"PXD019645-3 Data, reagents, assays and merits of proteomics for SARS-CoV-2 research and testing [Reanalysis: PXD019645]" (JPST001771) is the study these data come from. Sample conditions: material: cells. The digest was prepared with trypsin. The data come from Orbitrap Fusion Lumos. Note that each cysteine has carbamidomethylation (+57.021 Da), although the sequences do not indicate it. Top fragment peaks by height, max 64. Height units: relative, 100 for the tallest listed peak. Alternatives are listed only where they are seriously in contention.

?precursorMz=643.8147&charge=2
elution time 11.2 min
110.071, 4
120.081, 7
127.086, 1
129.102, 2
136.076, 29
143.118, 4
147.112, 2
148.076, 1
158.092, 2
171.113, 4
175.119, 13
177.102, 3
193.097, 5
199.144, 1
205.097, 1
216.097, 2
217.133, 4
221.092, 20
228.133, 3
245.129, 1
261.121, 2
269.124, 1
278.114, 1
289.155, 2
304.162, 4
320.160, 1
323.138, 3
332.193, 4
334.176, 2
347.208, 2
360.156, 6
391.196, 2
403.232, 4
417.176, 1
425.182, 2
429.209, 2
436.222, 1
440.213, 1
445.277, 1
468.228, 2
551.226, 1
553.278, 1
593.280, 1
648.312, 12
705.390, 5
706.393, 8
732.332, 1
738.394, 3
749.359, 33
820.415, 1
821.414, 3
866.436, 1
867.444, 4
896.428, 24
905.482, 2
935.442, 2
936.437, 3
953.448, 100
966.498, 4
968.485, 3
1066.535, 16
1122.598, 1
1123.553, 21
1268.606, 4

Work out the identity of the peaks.
imm(F) = 120.081, imm(Y) = 136.076, GI-28 internal = 143.118, y1-17 = 158.092, GI internal = 171.113, y1 = 175.119, GF-28 internal = 177.102, a2 = 193.097, GF internal = 205.097, TN internal = 216.097, b2 = 221.092, GIG internal = 228.133, y2 = 304.162, b3 = 334.176, MVE internal = 360.156, b4 = 391.196, y3 = 403.232, y8-18^2+ = 468.228, y10-18^2+ = 553.278, y5 = 648.312, y6-17 = 732.332, y6 = 749.359, y7 = 896.428, y8-18 = 935.442, y8 = 953.448, y9 = 1066.535, y10 = 1123.553

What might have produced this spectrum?
  YGIGFTNMVER	99%

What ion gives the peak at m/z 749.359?
Ion y6 is the peak at m/z 749.359: the last 6 residues (TNMVER), charge 1+.

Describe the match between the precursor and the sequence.
The calculated m/z is 643.8135, so the error is +1.8 ppm.

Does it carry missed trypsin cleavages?
No site was missed.